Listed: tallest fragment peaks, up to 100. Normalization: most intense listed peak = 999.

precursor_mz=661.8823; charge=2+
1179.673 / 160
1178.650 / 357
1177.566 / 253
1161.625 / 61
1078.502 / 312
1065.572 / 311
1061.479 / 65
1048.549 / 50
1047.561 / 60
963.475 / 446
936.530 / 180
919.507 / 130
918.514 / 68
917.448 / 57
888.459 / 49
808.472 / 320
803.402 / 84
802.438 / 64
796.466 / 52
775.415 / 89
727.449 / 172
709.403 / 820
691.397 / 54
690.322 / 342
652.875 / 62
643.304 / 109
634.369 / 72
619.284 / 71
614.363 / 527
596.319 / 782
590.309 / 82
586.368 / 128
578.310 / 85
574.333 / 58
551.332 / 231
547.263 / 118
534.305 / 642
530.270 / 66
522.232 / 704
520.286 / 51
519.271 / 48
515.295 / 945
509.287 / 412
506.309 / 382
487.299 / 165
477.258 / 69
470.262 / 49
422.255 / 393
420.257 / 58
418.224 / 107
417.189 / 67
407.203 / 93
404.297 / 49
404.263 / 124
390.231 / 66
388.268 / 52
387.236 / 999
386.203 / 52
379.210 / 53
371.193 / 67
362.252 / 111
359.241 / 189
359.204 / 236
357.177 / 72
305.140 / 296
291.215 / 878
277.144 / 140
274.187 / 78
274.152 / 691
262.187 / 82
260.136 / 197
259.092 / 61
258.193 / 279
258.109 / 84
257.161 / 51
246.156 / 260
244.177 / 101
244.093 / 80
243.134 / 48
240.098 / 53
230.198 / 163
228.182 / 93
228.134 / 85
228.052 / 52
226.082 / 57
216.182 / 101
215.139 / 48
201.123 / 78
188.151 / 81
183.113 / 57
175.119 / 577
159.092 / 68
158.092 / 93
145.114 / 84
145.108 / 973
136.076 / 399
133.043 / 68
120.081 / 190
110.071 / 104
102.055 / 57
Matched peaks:
| m/z | ion |
|---|---|
| 291.215 | y1 +K[iTRAQ4plex] |
| 422.255 | y2 +M |
| 509.287 | y3 +S |
| 596.319 | y4 +S |
| 709.403 | y5 +L |
| 808.472 | y6 +V |
| 936.530 | y7 +Q |
| 1065.572 | y8 +E |
| 258.193 | b1 +[iTRAQ4plex]-L |
| 387.236 | b2 +E |
| 515.295 | b3 +Q |
| 614.363 | b4 +V |
| 727.449 | b5 +L |
| 274.187 | y1-NH3 |
| 578.310 | y4-H2O |
| 691.397 | y5-H2O |
| 918.514 | y7-H2O |
| 919.507 | y7-NH3 |
| 1047.561 | y8-H2O |
| 1048.549 | y8-NH3 |
| 796.466 | b6-H2O |
| 230.198 | a1 |
| 359.241 | a2 |
| 487.299 | a3 |
| 586.368 | a4 |
| 652.875 | prec-H2O(2+) |
| 183.113 | internal LS-H2O |
| 201.123 | internal LS |
| 228.134 | internal QV |
| 240.098 | internal EQ-H2O |
| 258.109 | internal EQ |
| 357.177 | internal EQV |
| 470.262 | internal EQVL |
| 102.055 | immonium E |
| 145.108 | cleaved tag |
Peptide call: [iTRAQ4plex]-LEQVLSSMK[iTRAQ4plex]
Reliability: 99%
PTMs: an iTRAQ 4-plex tag on the N-terminus and an iTRAQ 4-plex tag on K9
Theoretical neutral mass: 1321.7519 Da
Precursor error: -1.4 ppm
Intensity explained: 49%
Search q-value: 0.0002
Taxon: Mus musculus

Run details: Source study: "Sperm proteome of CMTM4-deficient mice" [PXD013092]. Origin (species): Mus musculus. The proteins had been digested by trypsin. Acquisition was done on Q Exactive.